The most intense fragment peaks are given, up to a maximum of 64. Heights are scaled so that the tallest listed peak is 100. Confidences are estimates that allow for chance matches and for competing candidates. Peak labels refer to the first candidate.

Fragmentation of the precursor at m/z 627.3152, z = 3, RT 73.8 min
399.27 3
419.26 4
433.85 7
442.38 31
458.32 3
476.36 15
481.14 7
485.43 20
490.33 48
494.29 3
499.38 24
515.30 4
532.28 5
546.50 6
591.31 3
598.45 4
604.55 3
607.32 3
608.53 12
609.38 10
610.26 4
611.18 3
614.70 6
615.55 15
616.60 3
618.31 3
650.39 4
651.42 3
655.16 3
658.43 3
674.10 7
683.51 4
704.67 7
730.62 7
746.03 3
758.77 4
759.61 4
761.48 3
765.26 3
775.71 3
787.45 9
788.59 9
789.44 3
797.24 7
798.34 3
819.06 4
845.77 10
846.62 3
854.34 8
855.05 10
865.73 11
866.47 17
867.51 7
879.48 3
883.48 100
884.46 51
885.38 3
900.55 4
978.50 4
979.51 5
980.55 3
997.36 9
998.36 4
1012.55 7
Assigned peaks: {"y7": 883.48, "y10(2+)": 615.55, "y15(2+)": 854.34, "b5": 494.29, "b7": 650.39, "b8": 797.24, "b10": 997.36, "b10-H2O(2+)": 490.33, "y7(2+) or b9(2+)": 442.38, "y7-NH3 or b9-H2O": 866.47, "b8 iso1": 798.34, "y7 iso1": 884.46, "b10 iso1": 998.36}
Best match: TASAYGVM[+15.9949]SIPTLMFFK, 90%
Theoretical neutral mass: 1878.9260 Da
Explained intensity: 50%
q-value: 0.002

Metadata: Sample details: run type: fraction series; organism: Methanosaeta and Candidatus Velamenicoccus archaeovorus (enrichment culture); material: cells; medium: methanogenic medium with limonene as carbon source; fraction: gel slice 10. Peptides were produced with trypsin as the protease. Peptides were fragmented with CID and the spectra were recorded on LTQ Orbitrap Velos. MS2 resolution: low (0.5 m/z tolerance).